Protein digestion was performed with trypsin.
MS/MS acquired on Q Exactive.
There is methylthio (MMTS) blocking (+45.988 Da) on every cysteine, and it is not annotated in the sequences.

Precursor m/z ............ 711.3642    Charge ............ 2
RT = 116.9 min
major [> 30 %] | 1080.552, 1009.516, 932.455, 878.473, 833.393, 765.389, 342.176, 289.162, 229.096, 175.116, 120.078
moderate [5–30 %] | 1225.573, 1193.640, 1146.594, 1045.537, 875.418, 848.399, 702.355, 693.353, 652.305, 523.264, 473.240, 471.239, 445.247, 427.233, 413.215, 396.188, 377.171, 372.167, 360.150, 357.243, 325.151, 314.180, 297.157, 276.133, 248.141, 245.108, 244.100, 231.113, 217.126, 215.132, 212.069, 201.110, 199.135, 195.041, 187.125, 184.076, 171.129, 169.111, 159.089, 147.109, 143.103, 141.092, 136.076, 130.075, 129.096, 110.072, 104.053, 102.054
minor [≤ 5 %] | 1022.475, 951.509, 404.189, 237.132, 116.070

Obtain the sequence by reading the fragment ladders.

The uncharged mass of the precursor at m/z 711.3642 (2+) is 1420.714 Da.

y series, read from the C-terminus, starting from water plus a proton (19.018):
y(n) 523.264: +504.246 = a gap of unknown composition
y(n) 652.305: +129.041 = E
y(n) 765.389: +113.084 = L/I
y(n) 878.473: +113.084 = L/I
y(n) 1009.516: +131.043 = M
y(n) 1080.552: +71.036 = A
y(n) 1193.640: +113.088 = L/I
From: last y ion; to: whole peptide (MH+); difference: 228.08 = maybe M + P, or N + N; order not shown

Here is the b series, read from the N-terminus and starting from a proton (1.007):
b2 229.096: +228.089 = maybe M + P, or N + N; order not shown
b3 342.176: +113.080 = L/I
b4 413.215: +71.039 = A

Partial sequence: <gap 228.089>LAMLLE<gap 504.246>. Each L may be isoleucine.

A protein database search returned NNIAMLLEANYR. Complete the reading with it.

NN weighs 228.086, for the gap of 228.089.
ANYR weighs 504.244, for the gap of 504.246.
Peptide mass: 1420.713 Da (calculated).

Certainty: 0.99
Marked peaks: 523.26 -> y4+, 652.31 -> y5+, 765.39 -> y6+, 878.47 -> y7+, 1009.52 -> y8+, 1080.55 -> y9+, 1193.64 -> y10+, 229.10 -> b2+, 342.18 -> b3+, 413.22 -> b4+, 212.07 -> b2-NH3+, 325.15 -> b3-NH3+, 396.19 -> b4-NH3+, 314.18 -> a3+, 702.36 -> p-H2O++, 102.05 -> immonium E, 104.05 -> immonium M, 136.08 -> immonium Y